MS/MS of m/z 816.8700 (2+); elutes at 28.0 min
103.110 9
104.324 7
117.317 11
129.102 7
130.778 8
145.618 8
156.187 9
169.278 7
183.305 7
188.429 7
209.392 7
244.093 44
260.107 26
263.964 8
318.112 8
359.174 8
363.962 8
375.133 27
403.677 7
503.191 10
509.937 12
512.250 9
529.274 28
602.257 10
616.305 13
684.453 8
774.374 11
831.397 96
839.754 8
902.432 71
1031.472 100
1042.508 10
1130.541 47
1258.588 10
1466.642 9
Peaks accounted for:
- 1031.472: y11
- 831.397: y9
- 902.432: y10
- 1130.541: y12
- 244.093: b3
- 529.274: y5
- 375.133: b4
- 260.107: internal MQ
- 616.305: y6
- 774.374: y8
- 602.257: b6
- 503.191: b5
- 512.250: y5-NH3
- 318.112: internal GEM
- 359.174: internal MQV
Matches:
1. GGEMQVEAGGTSPAGER (0.99)
PTMs: none
Precursor error: +2.8 ppm
Bond coverage: 9 of 16
Protein's organism: Homo sapiens
Precursor neutral mass: 1631.725 Da

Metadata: The sample is from Homo sapiens. Experimental condition: material: cerebrospinal fluid. The protease used was trypsin. The instrument in this experiment was Q Exactive HF.